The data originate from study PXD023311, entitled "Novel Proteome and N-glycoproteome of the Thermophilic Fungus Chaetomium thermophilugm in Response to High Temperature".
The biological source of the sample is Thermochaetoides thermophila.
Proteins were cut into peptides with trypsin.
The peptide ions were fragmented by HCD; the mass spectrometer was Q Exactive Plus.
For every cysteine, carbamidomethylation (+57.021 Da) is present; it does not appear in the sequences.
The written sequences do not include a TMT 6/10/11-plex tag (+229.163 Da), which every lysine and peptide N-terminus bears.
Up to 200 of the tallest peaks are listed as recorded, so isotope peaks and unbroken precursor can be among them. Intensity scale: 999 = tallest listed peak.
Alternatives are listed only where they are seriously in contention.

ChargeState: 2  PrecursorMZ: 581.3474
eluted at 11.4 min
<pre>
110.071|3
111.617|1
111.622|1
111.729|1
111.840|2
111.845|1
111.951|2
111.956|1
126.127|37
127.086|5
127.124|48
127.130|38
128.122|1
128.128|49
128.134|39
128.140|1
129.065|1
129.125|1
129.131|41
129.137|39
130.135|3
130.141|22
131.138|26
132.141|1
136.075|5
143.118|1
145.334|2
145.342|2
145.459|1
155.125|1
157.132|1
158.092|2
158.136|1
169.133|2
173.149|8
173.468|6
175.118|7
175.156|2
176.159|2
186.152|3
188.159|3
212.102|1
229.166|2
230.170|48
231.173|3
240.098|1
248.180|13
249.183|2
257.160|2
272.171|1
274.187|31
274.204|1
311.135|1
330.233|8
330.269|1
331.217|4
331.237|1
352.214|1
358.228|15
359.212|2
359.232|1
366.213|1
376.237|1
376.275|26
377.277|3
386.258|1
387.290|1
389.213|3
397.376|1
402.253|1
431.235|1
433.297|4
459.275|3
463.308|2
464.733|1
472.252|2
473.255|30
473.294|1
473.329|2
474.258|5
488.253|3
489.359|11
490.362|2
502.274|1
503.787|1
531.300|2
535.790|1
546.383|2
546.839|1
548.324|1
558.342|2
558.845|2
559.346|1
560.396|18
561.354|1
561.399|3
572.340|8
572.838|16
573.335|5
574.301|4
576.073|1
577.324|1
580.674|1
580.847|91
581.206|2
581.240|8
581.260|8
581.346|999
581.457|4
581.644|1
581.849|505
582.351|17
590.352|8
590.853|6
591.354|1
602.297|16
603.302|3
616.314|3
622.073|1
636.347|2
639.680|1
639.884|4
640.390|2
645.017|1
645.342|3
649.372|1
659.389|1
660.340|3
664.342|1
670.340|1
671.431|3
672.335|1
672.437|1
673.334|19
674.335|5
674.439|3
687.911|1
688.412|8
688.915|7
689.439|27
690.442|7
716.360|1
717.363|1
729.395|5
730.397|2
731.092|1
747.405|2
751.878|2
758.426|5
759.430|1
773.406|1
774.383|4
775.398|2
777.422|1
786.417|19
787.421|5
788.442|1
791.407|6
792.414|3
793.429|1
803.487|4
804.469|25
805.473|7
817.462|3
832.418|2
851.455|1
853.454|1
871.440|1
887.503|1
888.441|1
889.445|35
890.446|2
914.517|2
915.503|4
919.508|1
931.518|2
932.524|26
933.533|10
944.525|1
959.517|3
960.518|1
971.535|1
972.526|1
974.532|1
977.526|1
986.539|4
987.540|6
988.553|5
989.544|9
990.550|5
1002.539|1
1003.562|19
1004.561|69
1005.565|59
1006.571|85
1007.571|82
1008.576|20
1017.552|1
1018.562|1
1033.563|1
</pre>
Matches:
#1 EQ(+0.98)GALGK - low
Fragment assignments: y(1) = 376.275, y(2) = 433.297, y(3) = 546.383, y(5) = 674.439, y(6) = 803.487, b(1) = 359.212, b(2) = 488.253, b(4) = 616.314, b(5) = 729.395, b(6) = 786.417, a(1) = 331.217, a(6) = 758.426, p-H2O(2+) = 572.340, p-NH3(2+) = 572.838, p(2+) = 581.346, tag ion = 230.170, reporter ion = 126.127, reporter ion = 127.124, reporter ion = 127.130, reporter ion = 128.122, reporter ion = 128.128, reporter ion = 128.134, reporter ion = 128.140, reporter ion = 129.125, reporter ion = 129.131, reporter ion = 129.137, reporter ion = 130.135, reporter ion = 130.141, reporter ion = 131.138, reporter ion iso1 = 132.141, tag ion iso1 = 231.173, y(1) iso1 = 377.277, p-NH3(2+) iso1 = 573.335, p(2+) iso1 = 581.849, p(2+) iso2 = 582.351, b(5) iso1 = 730.397, a(6) iso1 = 759.430, b(6) iso1 = 787.421